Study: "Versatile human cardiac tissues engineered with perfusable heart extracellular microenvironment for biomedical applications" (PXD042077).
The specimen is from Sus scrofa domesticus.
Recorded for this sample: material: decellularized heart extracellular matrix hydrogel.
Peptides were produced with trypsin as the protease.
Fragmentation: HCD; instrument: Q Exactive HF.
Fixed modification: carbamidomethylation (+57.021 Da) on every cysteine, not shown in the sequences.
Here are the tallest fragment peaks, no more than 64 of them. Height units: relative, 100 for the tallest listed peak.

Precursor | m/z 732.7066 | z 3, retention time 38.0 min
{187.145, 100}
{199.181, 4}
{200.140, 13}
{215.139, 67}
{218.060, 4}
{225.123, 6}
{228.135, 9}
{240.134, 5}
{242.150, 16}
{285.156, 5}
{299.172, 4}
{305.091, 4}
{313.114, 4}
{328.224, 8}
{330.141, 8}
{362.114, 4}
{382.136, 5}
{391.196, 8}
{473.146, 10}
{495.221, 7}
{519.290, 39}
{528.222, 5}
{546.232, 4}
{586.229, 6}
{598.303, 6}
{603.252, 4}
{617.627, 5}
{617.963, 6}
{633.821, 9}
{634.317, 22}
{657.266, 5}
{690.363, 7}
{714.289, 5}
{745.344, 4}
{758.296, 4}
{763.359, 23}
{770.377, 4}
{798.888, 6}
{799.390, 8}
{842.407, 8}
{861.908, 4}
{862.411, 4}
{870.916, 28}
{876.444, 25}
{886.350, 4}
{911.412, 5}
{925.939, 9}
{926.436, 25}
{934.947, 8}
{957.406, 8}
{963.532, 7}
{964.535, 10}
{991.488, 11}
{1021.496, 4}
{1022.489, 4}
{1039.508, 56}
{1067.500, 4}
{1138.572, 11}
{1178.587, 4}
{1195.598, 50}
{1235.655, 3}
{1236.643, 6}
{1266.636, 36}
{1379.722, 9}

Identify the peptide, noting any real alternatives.
TLLQGSGCLAGVYLEDSREK, probability 0.99

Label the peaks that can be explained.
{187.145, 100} a2
{199.181, 4} unknown
{200.140, 13} unknown
{215.139, 67} b2
{218.060, 4} GC internal
{225.123, 6} unknown
{228.135, 9} AGV internal
{240.134, 5} unknown
{242.150, 16} LQ internal
{285.156, 5} unknown
{299.172, 4} LQG internal
{305.091, 4} SGC internal
{313.114, 4} unknown
{328.224, 8} b3
{330.141, 8} QGSG internal
{362.114, 4} GSGC internal
{382.136, 5} unknown
{391.196, 8} AGVY internal
{473.146, 10} unknown
{495.221, 7} unknown
{519.290, 39} y4
{528.222, 5} unknown
{546.232, 4} unknown
{586.229, 6} unknown
{598.303, 6} y10²⁺
{603.252, 4} unknown
{617.627, 5} unknown
{617.963, 6} unknown
{633.821, 9} y11²⁺
{634.317, 22} y5
{657.266, 5} unknown
{690.363, 7} y12²⁺
{714.289, 5} unknown
{745.344, 4} y6-H2O
{758.296, 4} unknown
{763.359, 23} y6
{770.377, 4} y13²⁺
{798.888, 6} y14²⁺
{799.390, 8} y14²⁺ iso1
{842.407, 8} y15²⁺
{861.908, 4} y16-H2O²⁺
{862.411, 4} y16-NH3²⁺
{870.916, 28} y16²⁺
{876.444, 25} y7
{886.350, 4} unknown
{911.412, 5} unknown
{925.939, 9} y17-H2O²⁺
{926.436, 25} y17-NH3²⁺
{934.947, 8} y17²⁺
{957.406, 8} unknown
{963.532, 7} unknown
{964.535, 10} unknown
{991.488, 11} y18²⁺
{1021.496, 4} y8-H2O
{1022.489, 4} y8-NH3
{1039.508, 56} y8
{1067.500, 4} unknown
{1138.572, 11} y9
{1178.587, 4} unknown
{1195.598, 50} y10
{1235.655, 3} unknown
{1236.643, 6} unknown
{1266.636, 36} y11
{1379.722, 9} y12

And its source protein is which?
Plectin (A0A8D0NHE9), residues 4108 to 4127; number of other genes with the same peptide: 28.

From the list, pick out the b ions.
b2 and b3.

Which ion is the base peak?
It is a2 at m/z 187.145: the first 2 residues (TL), charge 1+, minus CO.